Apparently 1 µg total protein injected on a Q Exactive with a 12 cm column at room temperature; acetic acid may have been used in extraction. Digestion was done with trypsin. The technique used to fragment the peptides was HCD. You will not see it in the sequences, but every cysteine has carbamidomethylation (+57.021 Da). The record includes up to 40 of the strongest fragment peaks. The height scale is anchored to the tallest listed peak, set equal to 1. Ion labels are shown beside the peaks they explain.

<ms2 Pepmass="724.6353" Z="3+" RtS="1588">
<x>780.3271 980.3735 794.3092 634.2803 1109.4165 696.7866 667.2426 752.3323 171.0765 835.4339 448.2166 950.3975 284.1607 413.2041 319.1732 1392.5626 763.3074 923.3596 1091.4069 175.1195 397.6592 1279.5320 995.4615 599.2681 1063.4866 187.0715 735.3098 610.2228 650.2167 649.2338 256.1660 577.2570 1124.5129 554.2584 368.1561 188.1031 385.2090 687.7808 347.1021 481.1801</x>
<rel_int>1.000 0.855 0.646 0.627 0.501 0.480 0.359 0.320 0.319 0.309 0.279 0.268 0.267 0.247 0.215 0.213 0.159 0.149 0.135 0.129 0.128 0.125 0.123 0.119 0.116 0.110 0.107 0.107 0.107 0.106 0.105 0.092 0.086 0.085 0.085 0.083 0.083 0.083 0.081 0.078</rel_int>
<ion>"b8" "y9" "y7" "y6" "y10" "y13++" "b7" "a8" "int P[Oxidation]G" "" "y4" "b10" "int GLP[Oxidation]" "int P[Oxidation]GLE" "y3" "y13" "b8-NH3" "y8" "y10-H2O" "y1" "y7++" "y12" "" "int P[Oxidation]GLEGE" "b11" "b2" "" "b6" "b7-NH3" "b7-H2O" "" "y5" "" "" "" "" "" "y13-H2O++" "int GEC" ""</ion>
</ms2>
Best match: GEHGDNGLP[Oxidation]GLEGECGEEGSR
Posterior probability: 0.90
Alternatives: none close
Modifications: oxidation on P9 | Chemical formula: C84H130N28O38S